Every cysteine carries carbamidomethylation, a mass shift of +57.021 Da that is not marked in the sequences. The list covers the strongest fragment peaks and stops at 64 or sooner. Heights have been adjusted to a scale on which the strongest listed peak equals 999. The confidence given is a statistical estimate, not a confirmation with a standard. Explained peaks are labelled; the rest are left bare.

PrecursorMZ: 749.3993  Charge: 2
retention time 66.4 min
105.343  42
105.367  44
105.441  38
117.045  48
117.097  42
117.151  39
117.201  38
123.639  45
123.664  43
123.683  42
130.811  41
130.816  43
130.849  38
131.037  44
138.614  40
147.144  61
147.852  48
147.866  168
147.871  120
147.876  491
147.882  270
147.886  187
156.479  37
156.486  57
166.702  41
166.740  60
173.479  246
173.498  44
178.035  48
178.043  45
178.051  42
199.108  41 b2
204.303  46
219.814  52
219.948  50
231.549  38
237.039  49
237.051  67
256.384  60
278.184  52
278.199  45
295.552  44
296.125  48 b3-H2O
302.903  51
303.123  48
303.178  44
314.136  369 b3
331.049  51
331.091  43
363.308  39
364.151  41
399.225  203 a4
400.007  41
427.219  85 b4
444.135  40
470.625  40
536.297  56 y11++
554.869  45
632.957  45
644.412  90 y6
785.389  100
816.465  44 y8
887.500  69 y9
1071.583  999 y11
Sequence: TPDIPSAGDAATLLR [90%]
PTMs: none
Explained intensity: 35%
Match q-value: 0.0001
Organism: Nitratidesulfovibrio vulgaris
Neutral mass: 1496.784 Da

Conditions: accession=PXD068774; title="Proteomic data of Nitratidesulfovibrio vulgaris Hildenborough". Sample species: Nitratidesulfovibrio vulgaris str. Hildenborough. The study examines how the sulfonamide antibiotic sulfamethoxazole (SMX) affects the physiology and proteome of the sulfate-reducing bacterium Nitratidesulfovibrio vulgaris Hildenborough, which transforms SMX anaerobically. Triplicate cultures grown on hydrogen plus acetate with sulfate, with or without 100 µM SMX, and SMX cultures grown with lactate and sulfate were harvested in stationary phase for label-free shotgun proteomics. Conditions of this sample: strain: Hildenborough DSM 644; material: whole cell pellet; treatment: no sulfamethoxazole; dose: 0 µM; medium: hydrogen, acetate, sulfate; time: day 31, late stationary phase; extract: tryptic digest of crude extract. The peptides result from digestion with trypsin. Setup: Orbitrap Fusion, HCD.